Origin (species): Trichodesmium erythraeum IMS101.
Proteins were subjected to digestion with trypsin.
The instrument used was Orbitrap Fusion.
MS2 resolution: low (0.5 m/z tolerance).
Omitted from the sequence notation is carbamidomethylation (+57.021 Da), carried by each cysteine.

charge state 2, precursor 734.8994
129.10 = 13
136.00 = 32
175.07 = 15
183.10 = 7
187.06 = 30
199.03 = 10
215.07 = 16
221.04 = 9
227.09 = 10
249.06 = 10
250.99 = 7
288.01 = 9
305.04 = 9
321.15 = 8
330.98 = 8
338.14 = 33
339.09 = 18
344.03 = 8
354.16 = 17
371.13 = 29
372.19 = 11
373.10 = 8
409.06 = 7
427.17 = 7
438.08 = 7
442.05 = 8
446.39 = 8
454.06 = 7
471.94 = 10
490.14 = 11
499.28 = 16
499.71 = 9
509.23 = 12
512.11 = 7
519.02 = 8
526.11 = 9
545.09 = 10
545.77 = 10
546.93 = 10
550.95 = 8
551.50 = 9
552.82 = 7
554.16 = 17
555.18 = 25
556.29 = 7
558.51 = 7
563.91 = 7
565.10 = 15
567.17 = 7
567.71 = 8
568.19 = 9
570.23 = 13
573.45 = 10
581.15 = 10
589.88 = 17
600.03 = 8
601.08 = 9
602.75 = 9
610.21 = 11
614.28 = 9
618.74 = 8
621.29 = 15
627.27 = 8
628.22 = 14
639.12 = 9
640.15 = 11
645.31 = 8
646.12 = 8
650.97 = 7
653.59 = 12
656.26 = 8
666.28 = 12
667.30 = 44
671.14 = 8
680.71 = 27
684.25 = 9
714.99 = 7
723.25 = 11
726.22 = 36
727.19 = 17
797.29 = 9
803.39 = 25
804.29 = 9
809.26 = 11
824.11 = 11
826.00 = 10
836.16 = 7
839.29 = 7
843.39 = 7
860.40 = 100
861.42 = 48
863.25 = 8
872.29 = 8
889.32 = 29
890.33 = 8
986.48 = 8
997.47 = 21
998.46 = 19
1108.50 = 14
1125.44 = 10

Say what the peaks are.
175.07 y1, 371.13 y3, 555.18 y5, 656.26 y6, 803.39 y7, 860.40 y8, 997.47 y9, 499.28 y9^2, 1125.44 y10, 684.25 y12^2, 215.07 b2, 344.03 b3, 666.28 b6, 354.16 y3-NH3, 843.39 y8-NH3, 1108.50 y10-NH3, 454.06 b4-H2O, 187.06 a2, 581.15 a5, 726.22 parent-H2O^2, 556.29 y5 13C, 804.29 y7 13C, 861.42 y8 13C

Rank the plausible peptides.
TLEQHGFTAIPVR, probability 99%

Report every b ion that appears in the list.
b2, b3 and b6.

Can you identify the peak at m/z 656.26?
Peak at m/z 656.26, assigned y6: the last 6 residues (TAIPVR), charge 1+.